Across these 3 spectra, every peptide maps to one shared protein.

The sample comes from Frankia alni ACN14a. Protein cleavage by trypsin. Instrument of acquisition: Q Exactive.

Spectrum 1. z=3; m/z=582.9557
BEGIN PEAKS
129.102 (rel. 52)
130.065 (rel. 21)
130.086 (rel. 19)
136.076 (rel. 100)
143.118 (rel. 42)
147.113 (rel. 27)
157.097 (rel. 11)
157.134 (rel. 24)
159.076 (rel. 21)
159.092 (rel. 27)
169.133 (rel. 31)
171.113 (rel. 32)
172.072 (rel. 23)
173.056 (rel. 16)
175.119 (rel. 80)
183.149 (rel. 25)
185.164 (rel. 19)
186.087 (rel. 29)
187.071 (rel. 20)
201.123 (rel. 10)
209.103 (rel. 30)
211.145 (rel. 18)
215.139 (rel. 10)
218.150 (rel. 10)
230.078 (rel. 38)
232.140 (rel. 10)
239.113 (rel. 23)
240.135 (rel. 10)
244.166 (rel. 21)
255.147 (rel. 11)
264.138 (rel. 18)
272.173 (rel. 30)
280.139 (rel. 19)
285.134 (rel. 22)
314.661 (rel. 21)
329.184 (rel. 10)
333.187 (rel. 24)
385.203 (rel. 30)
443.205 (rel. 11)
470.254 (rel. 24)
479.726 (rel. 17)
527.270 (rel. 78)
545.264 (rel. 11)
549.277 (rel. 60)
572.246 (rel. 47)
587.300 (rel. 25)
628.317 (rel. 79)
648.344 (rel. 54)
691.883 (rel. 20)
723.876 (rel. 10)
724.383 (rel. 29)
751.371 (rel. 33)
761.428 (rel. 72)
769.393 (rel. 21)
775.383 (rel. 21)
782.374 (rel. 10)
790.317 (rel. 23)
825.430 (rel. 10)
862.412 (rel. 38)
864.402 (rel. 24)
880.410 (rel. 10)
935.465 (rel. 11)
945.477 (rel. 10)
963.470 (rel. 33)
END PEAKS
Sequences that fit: {"DGGAGERM[Oxidation]PVLVGYGPR": "99%"}
Fragment matches: 175.12: y1; 272.17: y2; 549.28: y5; 648.34: y6; 761.43: y7; 723.88: y13++; 173.06: b2; 230.08: b3; 790.32: b8; 628.32: b13++; 255.15: y2-NH3; 691.88: y13-CH4SO++; 186.09: int. GGA; 136.08: imm Y

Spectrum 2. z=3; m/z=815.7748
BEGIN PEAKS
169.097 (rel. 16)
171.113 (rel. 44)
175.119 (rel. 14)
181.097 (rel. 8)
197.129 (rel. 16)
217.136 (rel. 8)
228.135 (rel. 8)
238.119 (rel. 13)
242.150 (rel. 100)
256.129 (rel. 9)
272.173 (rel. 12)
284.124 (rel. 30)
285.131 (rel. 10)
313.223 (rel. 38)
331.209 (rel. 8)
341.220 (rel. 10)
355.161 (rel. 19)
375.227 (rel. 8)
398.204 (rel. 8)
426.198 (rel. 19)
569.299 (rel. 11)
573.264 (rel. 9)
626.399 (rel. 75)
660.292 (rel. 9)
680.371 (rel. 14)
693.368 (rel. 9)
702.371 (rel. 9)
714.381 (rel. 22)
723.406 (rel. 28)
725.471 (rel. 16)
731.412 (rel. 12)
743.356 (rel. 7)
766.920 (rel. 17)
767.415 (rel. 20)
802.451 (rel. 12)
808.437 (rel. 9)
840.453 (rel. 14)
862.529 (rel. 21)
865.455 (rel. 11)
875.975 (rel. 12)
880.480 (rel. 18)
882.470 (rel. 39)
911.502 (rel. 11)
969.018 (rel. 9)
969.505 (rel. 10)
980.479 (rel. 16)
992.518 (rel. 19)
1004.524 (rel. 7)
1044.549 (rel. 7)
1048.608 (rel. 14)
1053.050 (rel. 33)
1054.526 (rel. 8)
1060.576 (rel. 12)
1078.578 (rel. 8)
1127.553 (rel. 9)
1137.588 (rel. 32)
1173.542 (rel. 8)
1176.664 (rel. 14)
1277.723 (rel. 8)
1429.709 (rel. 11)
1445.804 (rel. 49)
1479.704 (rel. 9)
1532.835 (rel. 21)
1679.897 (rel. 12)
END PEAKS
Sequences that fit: {"IGAVPADAAFSPATGAWHVPVVGVR": "99%"}
Fragment matches: 175.12: y1; 331.21: y3; 626.40: y6; 725.47: y7; 862.53: y8; 1048.61: y9; 1176.66: y11; 1277.72: y12; 1445.80: y14; 723.41: y14++; 1532.84: y15; 766.92: y15++; 1679.90: y16; 840.45: y16++; 875.98: y17++; 1004.52: y20++; 1053.05: y21++; 171.11: b2; 242.15: b3; 341.22: b4; 313.22: a4; 169.10: int. PA; 197.13: int. VP; 228.14: int. GAV; 238.12: int. SPA-H2O; 256.13: int. SPA; 284.12: int. PAD; 355.16: int. PADA; 398.20: int. PATGA; 426.20: int. PADAA; 573.26: int. PADAAF

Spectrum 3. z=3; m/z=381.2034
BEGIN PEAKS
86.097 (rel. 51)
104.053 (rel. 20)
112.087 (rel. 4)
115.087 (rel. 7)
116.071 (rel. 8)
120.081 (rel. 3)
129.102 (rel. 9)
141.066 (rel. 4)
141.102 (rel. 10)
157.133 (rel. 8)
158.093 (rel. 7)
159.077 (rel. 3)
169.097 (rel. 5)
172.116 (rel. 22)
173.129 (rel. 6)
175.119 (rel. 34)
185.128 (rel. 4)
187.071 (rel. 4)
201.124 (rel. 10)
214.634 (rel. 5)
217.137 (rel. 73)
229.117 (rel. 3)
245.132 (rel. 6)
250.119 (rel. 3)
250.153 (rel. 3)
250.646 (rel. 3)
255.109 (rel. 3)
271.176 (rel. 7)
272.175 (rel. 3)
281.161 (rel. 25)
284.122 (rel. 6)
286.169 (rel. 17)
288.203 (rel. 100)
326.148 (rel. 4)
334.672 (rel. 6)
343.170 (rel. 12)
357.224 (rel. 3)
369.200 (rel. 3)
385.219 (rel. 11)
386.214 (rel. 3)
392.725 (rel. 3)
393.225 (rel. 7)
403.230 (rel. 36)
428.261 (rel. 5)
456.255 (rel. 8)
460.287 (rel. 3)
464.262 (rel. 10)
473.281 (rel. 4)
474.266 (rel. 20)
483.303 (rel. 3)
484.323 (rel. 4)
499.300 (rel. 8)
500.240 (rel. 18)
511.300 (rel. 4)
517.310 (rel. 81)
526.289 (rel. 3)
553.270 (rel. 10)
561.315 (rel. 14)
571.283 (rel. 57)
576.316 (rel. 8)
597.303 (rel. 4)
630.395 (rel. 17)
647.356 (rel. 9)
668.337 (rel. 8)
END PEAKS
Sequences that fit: {"ADRLDPADLR": "99%"}
Fragment matches: 175.12: y1; 288.20: y2; 403.23: y3; 474.27: y4; 187.07: b2; 343.17: b3; 456.26: b4; 571.28: b5; 668.34: b6; 334.67: b6++; 158.09: y1-NH3; 271.18: y2-NH3; 385.22: y3-H2O; 326.15: b3-NH3; 553.27: b5-H2O; 159.08: a2; 428.26: a4; 141.10: int. PA-CO; 169.10: int. PA; 201.12: int. LD-CO; 229.12: int. LD; 284.12: int. DPA; 86.10: imm L/I; 112.09: imm R-NH3

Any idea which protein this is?
Dihydrolipoamide acetyltransferase component of pyruvate dehydrogenase complex (aceF, Q0RUI8).

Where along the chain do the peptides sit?
DGGAGERMPVLVGYGPR (116-132), IGAVPADAAFSPATGAWHVPVVGVR (288-312), ADRLDPADLR (440-449).

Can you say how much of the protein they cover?
10% coverage, from 52 of 537 residues.